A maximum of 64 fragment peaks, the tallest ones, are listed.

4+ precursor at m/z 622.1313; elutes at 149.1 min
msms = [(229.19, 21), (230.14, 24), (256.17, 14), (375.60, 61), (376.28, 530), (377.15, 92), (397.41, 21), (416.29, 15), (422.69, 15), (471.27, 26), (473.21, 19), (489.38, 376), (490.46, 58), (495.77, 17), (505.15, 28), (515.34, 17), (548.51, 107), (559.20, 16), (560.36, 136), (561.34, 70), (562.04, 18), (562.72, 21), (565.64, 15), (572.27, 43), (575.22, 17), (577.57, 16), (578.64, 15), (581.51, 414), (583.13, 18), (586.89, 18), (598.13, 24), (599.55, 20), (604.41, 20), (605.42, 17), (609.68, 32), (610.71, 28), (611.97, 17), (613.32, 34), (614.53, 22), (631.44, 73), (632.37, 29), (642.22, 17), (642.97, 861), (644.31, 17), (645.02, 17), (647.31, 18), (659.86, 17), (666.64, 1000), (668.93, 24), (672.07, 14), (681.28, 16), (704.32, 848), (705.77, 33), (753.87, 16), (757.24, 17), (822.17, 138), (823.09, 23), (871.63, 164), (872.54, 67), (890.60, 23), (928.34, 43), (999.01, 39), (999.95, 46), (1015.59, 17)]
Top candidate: [TMT6plex]-GSC[Carbamidomethyl]LIEK[TMT6plex]PVAEVLAALK[TMT6plex] (prob. 99%)
Mods: a TMT 6/10/11-plex tag on the N-terminus, carbamidomethylation on C3, a TMT 6/10/11-plex tag on K7 and a TMT 6/10/11-plex tag on K17
Chemical formula: C104[13C]12H200N23[15N]3O30S
Theoretical neutral mass: 2484.4958 Da
Bonds covered: 6 of 16
Source protein: START domain-containing protein (PAPYR_6542, A0ABQ8UKN4)
Position in protein: 47-63
Precursor neutral mass: 2484.496 Da
Order not shown by the fragments: G1-E11
Ions assigned:
376.28: y1
489.38: y2
871.63: b12++
822.17: b11++
560.36: y3
377.15: y1 isotope
631.44: y4
490.46: y2 isotope
928.34: b13++
999.01: b15++
632.37: y4 isotope
471.27: y2-H2O

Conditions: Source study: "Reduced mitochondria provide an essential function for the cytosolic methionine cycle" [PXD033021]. Sample: Paratrimastix pyriformis. Experimental condition: material: cells; tmt channels: differential centrifugation subcellular fractions (LOPIT). Peptides were generated by digestion with trypsin. Instrument: Orbitrap Fusion, CID. Fragment m/z values are accurate only to about 0.5.